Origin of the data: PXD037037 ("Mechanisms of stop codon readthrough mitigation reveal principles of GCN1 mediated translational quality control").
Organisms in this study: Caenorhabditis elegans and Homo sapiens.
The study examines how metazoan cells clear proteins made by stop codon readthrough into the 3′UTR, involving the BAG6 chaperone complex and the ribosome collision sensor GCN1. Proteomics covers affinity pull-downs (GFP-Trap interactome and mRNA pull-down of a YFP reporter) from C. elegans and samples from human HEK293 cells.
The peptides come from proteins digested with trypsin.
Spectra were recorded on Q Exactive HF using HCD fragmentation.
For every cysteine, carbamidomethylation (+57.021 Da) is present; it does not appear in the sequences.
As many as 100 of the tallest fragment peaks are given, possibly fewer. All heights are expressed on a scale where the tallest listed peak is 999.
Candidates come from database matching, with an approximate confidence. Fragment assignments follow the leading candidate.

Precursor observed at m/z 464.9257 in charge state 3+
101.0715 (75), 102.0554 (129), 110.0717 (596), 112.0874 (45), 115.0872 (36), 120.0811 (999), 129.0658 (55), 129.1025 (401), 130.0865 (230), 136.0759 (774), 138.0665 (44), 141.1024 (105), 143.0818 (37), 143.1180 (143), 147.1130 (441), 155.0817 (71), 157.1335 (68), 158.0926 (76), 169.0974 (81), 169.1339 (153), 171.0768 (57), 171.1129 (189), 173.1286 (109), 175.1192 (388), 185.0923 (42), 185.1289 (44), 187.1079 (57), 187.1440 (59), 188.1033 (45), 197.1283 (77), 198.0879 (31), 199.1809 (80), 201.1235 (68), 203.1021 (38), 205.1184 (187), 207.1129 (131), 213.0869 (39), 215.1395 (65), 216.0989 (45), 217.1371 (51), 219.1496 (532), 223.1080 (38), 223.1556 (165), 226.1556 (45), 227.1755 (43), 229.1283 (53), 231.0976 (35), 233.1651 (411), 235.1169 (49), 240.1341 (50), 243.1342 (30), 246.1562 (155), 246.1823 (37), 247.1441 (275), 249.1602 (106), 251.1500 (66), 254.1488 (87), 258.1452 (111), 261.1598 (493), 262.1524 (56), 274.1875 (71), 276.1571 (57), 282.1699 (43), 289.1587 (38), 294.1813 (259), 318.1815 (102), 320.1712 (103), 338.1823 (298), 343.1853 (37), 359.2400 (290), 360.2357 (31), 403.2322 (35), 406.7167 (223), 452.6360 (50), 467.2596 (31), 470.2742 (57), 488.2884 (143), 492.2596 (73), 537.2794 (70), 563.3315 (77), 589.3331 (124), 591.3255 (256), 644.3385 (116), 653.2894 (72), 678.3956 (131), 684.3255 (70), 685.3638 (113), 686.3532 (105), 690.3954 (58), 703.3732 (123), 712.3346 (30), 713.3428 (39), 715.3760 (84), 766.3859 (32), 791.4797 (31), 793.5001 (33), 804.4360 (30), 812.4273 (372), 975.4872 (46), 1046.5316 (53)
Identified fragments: 102.06 (imm(E)), 110.07 (imm(H)), 112.09 (imm(R-NH3)), 158.09 (y1-NH3), 173.13 (a2), 175.12 (y1), 201.12 (b2), 229.13 (y2-NH3), 246.16 (y2), 254.15 (internal PGV), 320.17 (b3-H2O), 338.18 (b3), 343.19 (y6-H2O++), 359.24 (y3), 467.26 (internal PGVVN), 470.27 (y4-H2O), 488.29 (y4), 492.26 (b5), 563.33 (a6), 589.33 (y5), 591.33 (b6), 685.36 (y6-H2O), 686.35 (y6-NH3), 690.40 (b7), 703.37 (y6), 804.44 (b8)
Top candidate: SLHPGVVNTELAR (99%)
Modifications: none | Bond coverage: 10 of 12 | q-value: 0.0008 | Organism: Caenorhabditis elegans | Peptide ends: one end was not made by the enzyme | Residues the ladder does not order: S1-L2, P4-G5